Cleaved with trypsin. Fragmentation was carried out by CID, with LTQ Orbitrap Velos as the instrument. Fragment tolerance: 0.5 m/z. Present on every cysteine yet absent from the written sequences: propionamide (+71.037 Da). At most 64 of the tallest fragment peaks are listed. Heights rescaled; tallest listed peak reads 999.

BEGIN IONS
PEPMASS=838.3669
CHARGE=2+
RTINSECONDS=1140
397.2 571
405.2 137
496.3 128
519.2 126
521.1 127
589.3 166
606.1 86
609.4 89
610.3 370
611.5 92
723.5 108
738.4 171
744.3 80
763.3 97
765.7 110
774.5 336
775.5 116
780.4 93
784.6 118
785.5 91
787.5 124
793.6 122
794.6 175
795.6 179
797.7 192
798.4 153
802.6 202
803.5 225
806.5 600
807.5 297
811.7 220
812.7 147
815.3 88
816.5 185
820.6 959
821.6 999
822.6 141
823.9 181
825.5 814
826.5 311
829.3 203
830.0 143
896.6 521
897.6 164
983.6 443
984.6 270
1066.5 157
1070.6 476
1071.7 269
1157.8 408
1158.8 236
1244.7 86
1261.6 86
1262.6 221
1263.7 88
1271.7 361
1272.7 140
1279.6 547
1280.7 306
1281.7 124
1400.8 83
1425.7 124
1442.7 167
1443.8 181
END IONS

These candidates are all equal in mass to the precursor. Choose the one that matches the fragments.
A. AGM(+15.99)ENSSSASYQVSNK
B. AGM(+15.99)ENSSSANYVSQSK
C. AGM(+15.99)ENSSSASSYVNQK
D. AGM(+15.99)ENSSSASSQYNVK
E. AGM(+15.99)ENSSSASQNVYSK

E, AGM(+15.99)ENSSSASQNVYSK. Count the b and y ions that match: 14 for A, 14 for B, 14 for C, 14 for D and 20 for E.

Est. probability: 0.99
Fragment annotation:
y3 397.2
b4 405.2
y4 496.3
b5 519.2
b6-NH3 589.3
b6 606.1
y5 610.3
y5 13C 611.5
y6 738.4
b8-NH3 763.3
y14^2 774.5
b8 780.4
y7 825.5
y7 13C 826.5
prec-H2O^2 829.3
y8 896.6
y8 13C 897.6
y9 983.6
y9 13C 984.6
b11 1066.5
y10 1070.6
y10 13C 1071.7
y11 1157.8
y11 13C 1158.8
b13-H2O 1261.6
b13-NH3 1262.6
b13-NH3 13C 1263.7
y12 1271.7
y12 13C 1272.7
b13 1279.6
b13 13C 1280.7
y13 1400.8
b14 1442.7
b14 13C 1443.8